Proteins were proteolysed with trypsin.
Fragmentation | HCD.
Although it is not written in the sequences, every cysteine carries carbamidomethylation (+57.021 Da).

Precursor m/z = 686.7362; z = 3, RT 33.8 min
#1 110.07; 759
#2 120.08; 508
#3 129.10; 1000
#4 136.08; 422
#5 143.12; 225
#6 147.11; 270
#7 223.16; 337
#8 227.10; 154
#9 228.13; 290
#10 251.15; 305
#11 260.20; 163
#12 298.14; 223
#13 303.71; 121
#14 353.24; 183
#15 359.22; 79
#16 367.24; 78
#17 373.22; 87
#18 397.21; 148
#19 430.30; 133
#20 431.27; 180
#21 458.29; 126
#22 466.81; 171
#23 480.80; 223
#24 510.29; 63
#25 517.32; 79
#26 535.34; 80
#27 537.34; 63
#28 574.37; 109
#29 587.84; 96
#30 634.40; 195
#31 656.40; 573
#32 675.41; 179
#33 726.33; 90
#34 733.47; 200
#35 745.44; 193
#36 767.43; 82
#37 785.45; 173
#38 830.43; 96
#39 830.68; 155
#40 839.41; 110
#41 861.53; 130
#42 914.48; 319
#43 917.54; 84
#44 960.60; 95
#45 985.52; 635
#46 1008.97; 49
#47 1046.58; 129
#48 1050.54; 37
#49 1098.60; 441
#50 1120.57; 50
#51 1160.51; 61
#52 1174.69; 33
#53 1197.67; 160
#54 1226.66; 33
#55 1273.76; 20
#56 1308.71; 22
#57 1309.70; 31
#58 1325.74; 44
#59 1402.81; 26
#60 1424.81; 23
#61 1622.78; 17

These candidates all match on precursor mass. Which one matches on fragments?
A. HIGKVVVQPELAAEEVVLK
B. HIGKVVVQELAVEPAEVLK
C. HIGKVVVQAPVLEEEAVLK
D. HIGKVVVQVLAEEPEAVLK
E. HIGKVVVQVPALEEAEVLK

Chosen: D (HIGKVVVQVLAEEPEAVLK). Number of matched b and y ions: 12 for A, 18 for B, 13 for C, 23 for D and 15 for E.

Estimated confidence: 99%
Explained peaks:
110.07  imm(H)
129.10  y1-H2O
147.11  y1
223.16  a2
227.10  internal EP
228.13  internal VQ
251.15  b2
260.20  y2
298.14  internal PEA
367.24  b7(2+)
397.21  internal PEAV
430.30  y4
431.27  b8(2+)
480.80  b9(2+)
510.29  internal PEAVL
517.32  b5-H2O
535.34  b5
537.34  b10(2+)
634.40  b6
656.40  y6
733.47  b7
767.43  y7-H2O
785.45  y7
861.53  b8
914.48  y8
960.60  b9
985.52  y9
1098.60  y10
1197.67  y11
1273.76  b12
1308.71  y12-NH3
1309.70  y12-NH3 iso1
1325.74  y12
1402.81  b13
1424.81  y13